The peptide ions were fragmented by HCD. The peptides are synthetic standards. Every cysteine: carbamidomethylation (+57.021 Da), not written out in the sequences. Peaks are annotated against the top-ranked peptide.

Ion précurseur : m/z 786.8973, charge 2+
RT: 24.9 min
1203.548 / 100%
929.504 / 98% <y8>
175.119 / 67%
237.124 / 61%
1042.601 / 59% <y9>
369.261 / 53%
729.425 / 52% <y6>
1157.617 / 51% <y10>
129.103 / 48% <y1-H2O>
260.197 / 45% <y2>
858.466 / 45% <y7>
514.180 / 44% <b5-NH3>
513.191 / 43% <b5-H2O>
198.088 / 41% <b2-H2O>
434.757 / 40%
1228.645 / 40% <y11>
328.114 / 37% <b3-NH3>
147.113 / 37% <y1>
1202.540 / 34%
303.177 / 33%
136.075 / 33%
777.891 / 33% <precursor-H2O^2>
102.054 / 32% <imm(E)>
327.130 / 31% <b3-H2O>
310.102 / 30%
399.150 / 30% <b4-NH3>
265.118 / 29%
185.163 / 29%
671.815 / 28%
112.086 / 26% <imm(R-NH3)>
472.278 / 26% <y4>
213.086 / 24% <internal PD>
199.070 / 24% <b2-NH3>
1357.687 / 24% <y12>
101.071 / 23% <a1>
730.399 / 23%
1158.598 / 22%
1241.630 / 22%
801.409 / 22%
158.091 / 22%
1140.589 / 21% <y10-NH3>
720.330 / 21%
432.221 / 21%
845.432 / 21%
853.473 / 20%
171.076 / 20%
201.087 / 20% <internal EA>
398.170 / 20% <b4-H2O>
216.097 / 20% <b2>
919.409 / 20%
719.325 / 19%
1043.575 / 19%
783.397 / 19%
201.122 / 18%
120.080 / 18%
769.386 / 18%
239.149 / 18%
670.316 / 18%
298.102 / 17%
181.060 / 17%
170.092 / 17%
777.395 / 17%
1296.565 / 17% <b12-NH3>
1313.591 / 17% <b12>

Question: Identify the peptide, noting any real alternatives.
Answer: QSEADLAETRPDLK (confidence 99%)

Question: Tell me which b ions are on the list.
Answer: b2 and b12.